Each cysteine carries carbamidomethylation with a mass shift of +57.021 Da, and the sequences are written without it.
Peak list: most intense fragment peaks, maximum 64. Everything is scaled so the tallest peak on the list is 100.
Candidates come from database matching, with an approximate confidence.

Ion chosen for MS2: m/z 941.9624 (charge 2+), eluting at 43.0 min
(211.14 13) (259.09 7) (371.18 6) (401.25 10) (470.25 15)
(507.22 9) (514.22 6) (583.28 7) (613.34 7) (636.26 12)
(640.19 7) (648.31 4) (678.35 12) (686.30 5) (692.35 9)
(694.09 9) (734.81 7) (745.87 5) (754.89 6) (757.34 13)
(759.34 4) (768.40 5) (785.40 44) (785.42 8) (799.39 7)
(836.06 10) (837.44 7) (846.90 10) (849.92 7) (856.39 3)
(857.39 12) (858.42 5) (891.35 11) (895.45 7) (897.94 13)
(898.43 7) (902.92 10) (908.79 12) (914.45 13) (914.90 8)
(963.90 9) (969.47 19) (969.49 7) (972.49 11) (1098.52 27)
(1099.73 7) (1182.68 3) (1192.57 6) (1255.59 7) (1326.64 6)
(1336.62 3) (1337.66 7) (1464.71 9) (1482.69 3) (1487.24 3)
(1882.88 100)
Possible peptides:
#1 GERDPMAVIEPEASPLTA (prob. 85%)
#2 other (prob. 15%)
Formula: C80H131N21O29S
Calculated mass: 1881.9142 Da
Precursor mass error: -2.1 ppm
Matched intensity: 23%
Cleavages seen: 7 of 17
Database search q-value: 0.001
From protein: DUF4167 domain-containing protein (CCNA_00920, A0A0H3C6N5)
Protein positions: 272-289
Taxon: Caulobacter vibrioides
Neutral mass: 1881.910 Da
Residues whose order the peaks leave open: G1-M6, P11-S14, P15-L16, T17-A18
Peak labels:
401.25  y4
785.40  y8
914.45  y9
686.30  b6
757.34  b7
856.39  b8
969.49  b9
1098.52  b10
1482.69  b14
846.90  b16++

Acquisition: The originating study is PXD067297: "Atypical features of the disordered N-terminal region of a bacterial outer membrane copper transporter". The sample is from Caulobacter vibrioides NA1000. Experimental condition: strain: NA1000; medium: PYE. Proteins were proteolysed with trypsin. Source instrument: timsTOF Pro.